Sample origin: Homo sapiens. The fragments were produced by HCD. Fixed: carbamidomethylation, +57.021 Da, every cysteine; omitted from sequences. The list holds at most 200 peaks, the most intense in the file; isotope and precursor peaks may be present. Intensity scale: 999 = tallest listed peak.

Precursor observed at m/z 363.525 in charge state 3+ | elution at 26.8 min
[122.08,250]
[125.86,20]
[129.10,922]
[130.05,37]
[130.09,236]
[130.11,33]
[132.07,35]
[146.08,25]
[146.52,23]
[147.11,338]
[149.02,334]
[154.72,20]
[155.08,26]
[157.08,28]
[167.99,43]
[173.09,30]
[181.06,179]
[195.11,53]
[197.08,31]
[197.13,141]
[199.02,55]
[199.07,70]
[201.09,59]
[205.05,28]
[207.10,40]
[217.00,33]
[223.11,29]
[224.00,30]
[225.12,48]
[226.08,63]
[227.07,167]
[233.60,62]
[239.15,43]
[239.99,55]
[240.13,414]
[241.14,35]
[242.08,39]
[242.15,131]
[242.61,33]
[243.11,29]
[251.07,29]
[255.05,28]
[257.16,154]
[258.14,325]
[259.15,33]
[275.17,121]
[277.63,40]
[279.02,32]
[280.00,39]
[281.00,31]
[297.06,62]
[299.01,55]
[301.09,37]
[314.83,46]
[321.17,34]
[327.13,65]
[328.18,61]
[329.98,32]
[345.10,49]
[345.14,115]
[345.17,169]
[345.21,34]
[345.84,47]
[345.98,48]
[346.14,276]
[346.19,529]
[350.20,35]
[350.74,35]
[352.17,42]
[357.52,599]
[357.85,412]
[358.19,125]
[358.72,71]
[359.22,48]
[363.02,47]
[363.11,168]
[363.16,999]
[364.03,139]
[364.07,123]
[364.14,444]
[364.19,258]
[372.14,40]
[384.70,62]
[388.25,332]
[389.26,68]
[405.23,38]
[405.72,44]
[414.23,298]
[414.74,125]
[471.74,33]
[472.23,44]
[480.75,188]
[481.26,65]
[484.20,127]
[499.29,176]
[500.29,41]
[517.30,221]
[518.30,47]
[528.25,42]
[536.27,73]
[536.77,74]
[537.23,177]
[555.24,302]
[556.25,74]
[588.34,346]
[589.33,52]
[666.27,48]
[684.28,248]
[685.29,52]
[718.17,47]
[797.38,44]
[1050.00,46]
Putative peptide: QDEKAELQK (99%)
PTMs: none; Bonds covered: 7 of 8; Order not fixed by the main ion series: D2-E3
Peak labels:
- 129.10: y1-18
- 357.52: precursor-18^3
- 357.85: precursor-18^3 13C
- 588.34: y5
- 147.11: y1
- 388.25: y3
- 258.14: y2-17
- 555.24: b5-17
- 414.23: y7-18^2
- 684.28: b6-17
- 130.09: y1-17
- 517.30: y4
- 480.75: y8^2
- 499.29: y4-18
- 227.07: b2-17
- 257.16: y2-18
- 242.15: internal LQ
- 484.20: b4-17
- 414.74: y7-18^2 13C
- 358.19: precursor-18^3 13C2
- 275.17: y2
- 556.25: b5-17 13C
- 358.72: y6^2
- 389.26: y3 13C
- 481.26: y8^2 13C
- 226.08: b2-18
- 201.09: internal AE
- 685.29: b6-17 13C
- 359.22: y6^2 13C
- 518.30: y4 13C
- 500.29: y4-18 13C
- 277.63: b5-18^2
- 350.20: y6-17^2
- 130.11: y1-18 13C
- 242.61: b4-17^2
- 259.15: y2-17 13C
- 173.09: internal AE-28